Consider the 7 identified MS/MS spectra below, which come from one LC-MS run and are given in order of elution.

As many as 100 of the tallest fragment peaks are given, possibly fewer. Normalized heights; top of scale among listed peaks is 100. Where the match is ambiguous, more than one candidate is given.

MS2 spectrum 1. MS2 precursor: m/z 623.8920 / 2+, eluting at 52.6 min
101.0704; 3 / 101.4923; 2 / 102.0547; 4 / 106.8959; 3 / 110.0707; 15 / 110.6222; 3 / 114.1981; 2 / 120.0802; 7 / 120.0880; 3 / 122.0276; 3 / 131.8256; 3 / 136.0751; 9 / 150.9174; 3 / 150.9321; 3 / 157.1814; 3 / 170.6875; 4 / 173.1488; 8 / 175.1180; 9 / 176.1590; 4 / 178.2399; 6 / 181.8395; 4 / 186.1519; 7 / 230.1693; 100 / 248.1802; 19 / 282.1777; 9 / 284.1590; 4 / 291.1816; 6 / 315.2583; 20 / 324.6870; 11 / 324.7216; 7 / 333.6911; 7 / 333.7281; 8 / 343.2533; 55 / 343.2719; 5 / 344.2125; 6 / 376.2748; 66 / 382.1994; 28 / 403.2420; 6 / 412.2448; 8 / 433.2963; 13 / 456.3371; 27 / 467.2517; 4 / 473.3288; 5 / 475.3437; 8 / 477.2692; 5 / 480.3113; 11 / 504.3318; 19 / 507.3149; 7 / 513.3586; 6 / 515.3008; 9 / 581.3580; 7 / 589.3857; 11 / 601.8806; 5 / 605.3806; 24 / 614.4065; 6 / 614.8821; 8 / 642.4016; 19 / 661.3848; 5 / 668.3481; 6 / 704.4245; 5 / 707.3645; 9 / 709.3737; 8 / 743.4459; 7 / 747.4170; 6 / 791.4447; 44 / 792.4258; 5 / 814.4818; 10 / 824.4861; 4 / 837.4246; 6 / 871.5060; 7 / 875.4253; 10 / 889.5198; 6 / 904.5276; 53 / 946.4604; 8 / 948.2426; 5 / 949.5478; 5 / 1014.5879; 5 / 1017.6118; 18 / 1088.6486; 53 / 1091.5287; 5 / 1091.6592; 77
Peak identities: 376.27 y1 +K(+229.16), 433.30 y2 +G, 504.33 y3 +A, 605.38 y4 +T, 791.44 y6 +GE, 904.53 y7 +I, 343.25 b1 +(+229.16)-L, 456.34 b2 +I, 513.36 b3 +G, 642.40 b4 +E, 743.45 b5 +T, 814.48 b6 +A, 871.51 b7 +G, 315.26 a1, 614.41 a4, 614.88 prec-H2O 2+, 102.05 E immonium, 230.17 intact tag
ID: (+229.16)-LIGETAGK(+229.16)
P(correct): 99%
Calculated monoisotopic mass: 1245.7698 Da
From protein: Argininosuccinate lyase (ASL, A0ABI7XXS6)
Residues whose order the peaks leave open: none

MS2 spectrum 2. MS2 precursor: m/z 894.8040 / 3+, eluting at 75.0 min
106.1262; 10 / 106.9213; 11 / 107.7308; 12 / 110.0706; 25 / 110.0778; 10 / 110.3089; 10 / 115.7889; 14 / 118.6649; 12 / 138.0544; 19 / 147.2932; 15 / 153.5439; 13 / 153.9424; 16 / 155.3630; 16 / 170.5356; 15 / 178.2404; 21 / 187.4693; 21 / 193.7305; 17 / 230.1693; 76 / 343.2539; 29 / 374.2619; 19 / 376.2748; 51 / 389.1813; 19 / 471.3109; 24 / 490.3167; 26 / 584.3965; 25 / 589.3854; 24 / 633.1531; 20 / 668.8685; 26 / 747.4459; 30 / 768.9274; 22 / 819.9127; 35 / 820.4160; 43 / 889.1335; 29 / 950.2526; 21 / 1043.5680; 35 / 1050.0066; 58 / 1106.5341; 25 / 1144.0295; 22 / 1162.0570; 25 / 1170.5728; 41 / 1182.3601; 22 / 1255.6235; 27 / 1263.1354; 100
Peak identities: 376.27 y1 +K(+229.16), 747.45 y4 +ELE, 819.91 y11 2+, 343.25 b1 +(+229.16)-L, 471.31 b2 +Q, 584.40 b3 +L, 1043.57 b7, 668.87 b9 2+ +HR, 110.07 H immonium, 230.17 intact tag, 820.42 y11 2+ 13C
ID: (+229.16)-LQLLC(+57.02)GEHRPENEEELEK(+229.16) at M+1
P(correct): 85%
Calculated monoisotopic mass: 2680.3896 Da
Residues whose order the peaks leave open: L4-E7, H8-R9, P10-E14, E15-E17

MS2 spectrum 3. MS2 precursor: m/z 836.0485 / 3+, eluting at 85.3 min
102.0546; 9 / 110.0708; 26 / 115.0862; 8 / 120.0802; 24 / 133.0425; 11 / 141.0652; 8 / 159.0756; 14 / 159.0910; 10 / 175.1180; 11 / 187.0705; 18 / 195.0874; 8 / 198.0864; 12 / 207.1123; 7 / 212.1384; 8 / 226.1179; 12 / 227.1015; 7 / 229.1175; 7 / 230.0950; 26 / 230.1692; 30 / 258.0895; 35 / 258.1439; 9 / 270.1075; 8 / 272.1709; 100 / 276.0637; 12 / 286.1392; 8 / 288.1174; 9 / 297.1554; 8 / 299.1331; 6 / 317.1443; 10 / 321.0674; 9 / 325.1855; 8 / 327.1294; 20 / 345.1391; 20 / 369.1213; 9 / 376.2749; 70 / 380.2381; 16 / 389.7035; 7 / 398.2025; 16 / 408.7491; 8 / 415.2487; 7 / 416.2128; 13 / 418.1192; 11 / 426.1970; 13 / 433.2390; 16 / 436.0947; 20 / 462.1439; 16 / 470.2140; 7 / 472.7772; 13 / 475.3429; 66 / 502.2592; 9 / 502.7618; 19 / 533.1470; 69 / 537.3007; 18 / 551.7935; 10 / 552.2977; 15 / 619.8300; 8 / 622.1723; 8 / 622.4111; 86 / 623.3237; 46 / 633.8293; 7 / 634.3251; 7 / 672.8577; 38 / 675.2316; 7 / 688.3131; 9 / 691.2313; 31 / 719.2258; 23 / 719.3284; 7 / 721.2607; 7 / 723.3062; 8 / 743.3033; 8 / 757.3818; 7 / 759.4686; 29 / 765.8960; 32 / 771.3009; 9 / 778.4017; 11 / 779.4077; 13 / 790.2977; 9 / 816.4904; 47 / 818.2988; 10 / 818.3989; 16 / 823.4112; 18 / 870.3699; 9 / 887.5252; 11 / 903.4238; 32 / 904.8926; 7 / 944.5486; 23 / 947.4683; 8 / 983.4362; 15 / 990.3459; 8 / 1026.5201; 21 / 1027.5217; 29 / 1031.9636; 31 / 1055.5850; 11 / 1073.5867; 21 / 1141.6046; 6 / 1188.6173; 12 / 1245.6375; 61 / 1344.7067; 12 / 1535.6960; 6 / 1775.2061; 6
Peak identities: 376.27 y1 +K(+229.16), 475.34 y2 +V, 622.41 y3 +F, 759.47 y4 +H, 380.24 y4 2+, 816.49 y5 +G, 408.75 y5 2+, 887.53 y6 +A, 944.55 y7 +G, 472.78 y7 2+, 1073.59 y8 +E, 537.30 y8 2+, 1188.62 y9 +D, 1245.64 y10 +G, 623.32 y10 2+, 1344.71 y11 +V, 672.86 y11 2+, 765.90 y12 2+ +W, 823.41 y13 2+ +D, 903.42 y14 2+ +C(+57.02), 983.44 y15 2+ +C(+57.02), 1031.96 y16 2+ +P, 258.14 b3 +VGT, 1055.59 y8-H2O, 757.38 y12-NH3 2+, 297.16 b4-H2O, 426.20 b5-H2O, 141.07 int GT-H2O, 159.08 int GT, 187.07 int GE, 195.09 int GH, 227.10 int EP, 230.10 int PC(+57.02)-CO, 258.09 int PC(+57.02), 270.11 int TGE-H2O, 276.06 int C(+57.02)D, 288.12 int TGE, 321.07 int C(+57.02)C(+57.02), 345.14 int GTGE, 418.12 int PC(+57.02)C(+57.02), 436.09 int C(+57.02)C(+57.02)D, 462.14 int C(+57.02)DW, 533.15 int PC(+57.02)C(+57.02)D, 622.17 int C(+57.02)C(+57.02)DW, 719.23 int PC(+57.02)C(+57.02)DW, 818.30 int PC(+57.02)C(+57.02)DWV, 102.05 E immonium, 110.07 H immonium, 120.08 F immonium, 133.04 C(cam) immonium, 159.09 W immonium, 230.17 intact tag
ID: VGTGEPC(+57.02)C(+57.02)DWVGDEGAGHFVK(+229.16)
P(correct): 99%
Calculated monoisotopic mass: 2505.1256 Da
From protein: 6-phosphogluconate dehydrogenase, decarboxylating (PGD, A0ABI8A0Y7)
Residues whose order the peaks leave open: V1-T3, G4-E5

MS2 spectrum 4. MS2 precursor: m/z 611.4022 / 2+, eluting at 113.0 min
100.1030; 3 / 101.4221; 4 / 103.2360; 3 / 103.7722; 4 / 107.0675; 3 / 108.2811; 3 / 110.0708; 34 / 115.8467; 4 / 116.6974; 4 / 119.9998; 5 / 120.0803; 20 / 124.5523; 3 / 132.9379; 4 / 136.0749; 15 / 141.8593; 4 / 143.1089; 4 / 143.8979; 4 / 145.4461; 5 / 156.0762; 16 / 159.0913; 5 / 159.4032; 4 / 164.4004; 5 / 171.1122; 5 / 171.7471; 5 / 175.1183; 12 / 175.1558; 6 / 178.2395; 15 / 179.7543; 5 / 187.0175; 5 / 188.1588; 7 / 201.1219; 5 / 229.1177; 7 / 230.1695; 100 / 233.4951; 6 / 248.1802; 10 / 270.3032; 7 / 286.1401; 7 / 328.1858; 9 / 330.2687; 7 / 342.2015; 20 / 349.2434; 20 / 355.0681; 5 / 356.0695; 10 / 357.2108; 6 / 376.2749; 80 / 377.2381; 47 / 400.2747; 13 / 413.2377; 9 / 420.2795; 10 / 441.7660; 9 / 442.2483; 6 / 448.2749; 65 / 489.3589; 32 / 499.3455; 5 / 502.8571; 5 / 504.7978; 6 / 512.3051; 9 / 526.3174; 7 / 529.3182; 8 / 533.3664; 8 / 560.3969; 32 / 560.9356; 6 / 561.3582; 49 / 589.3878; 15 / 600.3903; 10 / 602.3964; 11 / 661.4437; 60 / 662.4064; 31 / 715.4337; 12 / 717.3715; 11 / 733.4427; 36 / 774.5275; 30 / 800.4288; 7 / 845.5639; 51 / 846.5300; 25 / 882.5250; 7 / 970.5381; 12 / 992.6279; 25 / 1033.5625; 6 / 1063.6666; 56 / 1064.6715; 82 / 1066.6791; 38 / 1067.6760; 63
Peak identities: 376.27 y1 +K(+229.16), 489.36 y2 +I, 560.40 y3 +A, 661.44 y4 +T, 774.53 y5 +I, 845.56 y6 +A, 377.24 b1 +(+229.16)-F, 448.27 b2 +A, 561.36 b3 +I, 662.41 b4 +T, 733.44 b5 +A, 846.53 b6 +I, 715.43 b5-H2O, 349.24 a1, 420.28 a2, 533.37 a3, 602.40 prec-H2O 2+, 357.21 int AITA, 120.08 F immonium, 230.17 intact tag
ID: (+229.16)-FAITAIK(+229.16)
P(correct): 99%
Calculated monoisotopic mass: 1220.7898 Da
From protein: Small ribosomal subunit protein uS13 (A0ABI7VRD2)
Residues whose order the peaks leave open: none

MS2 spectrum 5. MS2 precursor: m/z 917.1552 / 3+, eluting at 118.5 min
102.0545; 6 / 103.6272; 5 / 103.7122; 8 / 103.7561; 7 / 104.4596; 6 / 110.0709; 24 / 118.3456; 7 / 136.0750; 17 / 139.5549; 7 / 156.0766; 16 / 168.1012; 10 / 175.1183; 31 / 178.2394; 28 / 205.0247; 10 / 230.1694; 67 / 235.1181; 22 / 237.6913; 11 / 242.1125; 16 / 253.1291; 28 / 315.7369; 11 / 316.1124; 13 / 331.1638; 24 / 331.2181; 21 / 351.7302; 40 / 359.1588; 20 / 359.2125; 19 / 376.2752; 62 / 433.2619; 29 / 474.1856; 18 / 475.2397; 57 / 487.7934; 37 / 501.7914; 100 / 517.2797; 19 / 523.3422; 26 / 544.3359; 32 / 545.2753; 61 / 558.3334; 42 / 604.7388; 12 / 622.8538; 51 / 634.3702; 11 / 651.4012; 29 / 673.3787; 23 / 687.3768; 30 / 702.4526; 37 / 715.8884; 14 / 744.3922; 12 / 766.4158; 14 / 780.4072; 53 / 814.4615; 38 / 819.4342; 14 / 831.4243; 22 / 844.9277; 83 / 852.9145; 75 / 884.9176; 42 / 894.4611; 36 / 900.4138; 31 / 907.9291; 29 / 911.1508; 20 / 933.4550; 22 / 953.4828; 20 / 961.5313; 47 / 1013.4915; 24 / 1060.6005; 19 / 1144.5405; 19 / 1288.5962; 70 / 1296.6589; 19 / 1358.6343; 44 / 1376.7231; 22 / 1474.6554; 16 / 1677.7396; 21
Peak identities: 376.28 y1 +K(+229.16), 523.34 y2 +F, 651.40 y3 +Q, 814.46 y4 +Y, 961.53 y5 +F, 1060.60 y6 +V, 702.45 b2 +(+229.16)-K(+229.16)D, 351.73 b2 2+, 433.26 b3 2+ +Y, 501.79 b4 2+ +H, 558.33 b5 2+ +I, 622.85 b6 2+ +E, 687.38 b7 2+ +E, 715.89 b8 2+ +G, 780.41 b9 2+ +E, 844.93 b10 2+ +E, 894.46 b11 2+ +V, 634.37 y3-NH3, 911.15 prec-NH3 3+, 316.11 int EEG, 102.05 E immonium, 110.07 H immonium, 136.08 Y immonium, 230.17 intact tag
ID: (+229.16)-K(+229.16)DYHIEEGEEVFYQFK(+229.16) at M+1
P(correct): 99%
Calculated monoisotopic mass: 2747.4415 Da
From protein: 3-hydroxyanthranilate 3,4-dioxygenase (HAAO, A0ABI7XLV2)
Residues whose order the peaks leave open: K1-D2

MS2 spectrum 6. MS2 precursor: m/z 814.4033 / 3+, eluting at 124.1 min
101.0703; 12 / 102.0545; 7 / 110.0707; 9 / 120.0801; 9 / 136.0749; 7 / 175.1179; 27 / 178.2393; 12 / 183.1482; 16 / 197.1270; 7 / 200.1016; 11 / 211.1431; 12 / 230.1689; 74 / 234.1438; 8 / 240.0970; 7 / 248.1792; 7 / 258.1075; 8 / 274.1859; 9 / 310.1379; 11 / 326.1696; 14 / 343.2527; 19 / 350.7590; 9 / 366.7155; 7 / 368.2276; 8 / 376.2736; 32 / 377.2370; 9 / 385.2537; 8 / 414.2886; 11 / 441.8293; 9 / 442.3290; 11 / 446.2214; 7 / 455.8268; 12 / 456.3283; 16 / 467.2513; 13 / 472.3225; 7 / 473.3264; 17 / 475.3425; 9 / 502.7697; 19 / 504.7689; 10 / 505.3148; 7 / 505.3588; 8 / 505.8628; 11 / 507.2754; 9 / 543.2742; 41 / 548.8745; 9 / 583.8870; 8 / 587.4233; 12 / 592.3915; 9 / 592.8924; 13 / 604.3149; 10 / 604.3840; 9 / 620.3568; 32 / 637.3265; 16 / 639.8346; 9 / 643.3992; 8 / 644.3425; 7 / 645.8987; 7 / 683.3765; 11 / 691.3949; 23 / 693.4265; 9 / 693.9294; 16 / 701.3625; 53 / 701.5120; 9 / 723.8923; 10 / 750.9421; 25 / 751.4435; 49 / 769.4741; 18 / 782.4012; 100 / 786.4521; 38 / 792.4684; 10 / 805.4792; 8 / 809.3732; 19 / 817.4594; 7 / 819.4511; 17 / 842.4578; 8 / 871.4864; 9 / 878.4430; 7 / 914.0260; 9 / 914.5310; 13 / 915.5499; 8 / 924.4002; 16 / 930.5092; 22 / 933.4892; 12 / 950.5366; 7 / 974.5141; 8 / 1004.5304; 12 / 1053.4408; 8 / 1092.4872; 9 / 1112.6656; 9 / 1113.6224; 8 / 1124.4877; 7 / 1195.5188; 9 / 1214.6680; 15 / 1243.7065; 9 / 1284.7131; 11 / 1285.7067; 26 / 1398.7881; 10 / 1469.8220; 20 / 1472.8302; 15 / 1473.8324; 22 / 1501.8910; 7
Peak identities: 175.12 y1 +R, 274.19 y2 +V, 637.33 y5 +FSE, 809.37 y7 +GD, 924.40 y8 +N(+0.98), 1053.44 y9 +E, 1124.49 y10 +A, 1195.52 y11 +A, 507.28 b2 +(+229.16)-NY, 620.36 b3 +I, 691.39 b4 +A, 819.45 b5 +Q, 933.49 b6 +N, 1004.53 b7 +A, 101.07 Q immonium, 102.05 E immonium, 120.08 F immonium, 136.07 Y immonium, 230.17 intact tag
ID: (+229.16)-NYIAQNAIEAAEN(+0.98)GDFSEVR
P(correct): 90%
Calculated monoisotopic mass: 2440.1709 Da
From protein: Selenoprotein O (SELENOO, A0ABI7ZX50)
Residues whose order the peaks leave open: N1-Y2, I8-E9, G14-D15, F16-E18

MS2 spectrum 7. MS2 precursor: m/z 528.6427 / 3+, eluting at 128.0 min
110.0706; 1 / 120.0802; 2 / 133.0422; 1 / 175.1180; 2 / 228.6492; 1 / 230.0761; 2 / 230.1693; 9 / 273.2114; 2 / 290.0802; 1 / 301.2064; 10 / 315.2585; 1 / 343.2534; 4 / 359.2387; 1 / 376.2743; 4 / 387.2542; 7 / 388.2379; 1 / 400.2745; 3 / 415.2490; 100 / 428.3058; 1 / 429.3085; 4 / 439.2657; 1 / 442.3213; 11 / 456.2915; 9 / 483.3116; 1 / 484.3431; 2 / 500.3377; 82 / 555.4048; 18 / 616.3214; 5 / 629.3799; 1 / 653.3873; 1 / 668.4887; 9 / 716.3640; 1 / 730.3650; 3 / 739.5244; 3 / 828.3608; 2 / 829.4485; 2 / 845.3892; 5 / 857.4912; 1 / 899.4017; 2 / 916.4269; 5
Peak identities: 175.12 y1 +R, 359.24 y3 +AL, 456.29 y4 +P, 228.65 y4 2+, 616.32 y5 +C(+57.02), 730.37 y6 +N, 845.39 y7 +N(+0.98), 916.43 y8 +A, 343.25 b1 +(+229.16)-L, 442.32 b2 +V, 555.40 b3 +I, 668.49 b4 +L, 739.52 b5 +A, 439.27 y4-NH3, 828.36 y7-NH3, 899.40 y8-NH3, 315.26 a1, 133.04 C(cam) immonium, 230.17 intact tag
ID: (+229.16)-LVILAN(+0.98)NC(+57.02)PALR
P(correct): 85%
Could also be: (+229.16)-LVILANN(+0.98)C(+57.02)PALR (confidence 10%)
The peaks do not settle the modification site.
Calculated monoisotopic mass: 1582.9068 Da
Residues whose order the peaks leave open: A10-L11

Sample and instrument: The analysed material came from Felis catus. Experimental condition: material: kidney cortex. Proteins were proteolysed with trypsin. MS instrument: Orbitrap Fusion Lumos.